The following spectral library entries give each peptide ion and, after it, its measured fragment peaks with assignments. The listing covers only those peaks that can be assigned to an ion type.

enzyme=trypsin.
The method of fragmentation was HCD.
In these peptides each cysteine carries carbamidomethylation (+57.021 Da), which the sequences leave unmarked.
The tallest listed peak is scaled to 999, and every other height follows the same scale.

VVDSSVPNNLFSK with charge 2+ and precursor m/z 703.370
• 120.081|79 = imm F
• 171.149|561 = a2
• 199.144|291 = b2
• 203.066|41 = int(DS)
• 234.145|42 = y2
• 314.171|96 = b3
• 326.146|72 = int(PNN)
• 381.211|77 = y3
• 389.166|44 = int(VDSS)
• 439.231|103 = int(PNNL)
• 470.225|150 = b5-H2O
• 488.234|70 = b5
• 586.297|52 = int(PNNLF)
• 802.412|72 = y7-NH3
• 819.435|999 = y7
• 918.505|110 = y8
• 1005.533|109 = y9
• 1092.565|129 = y10
• 1207.595|344 = y11
Certainty: very high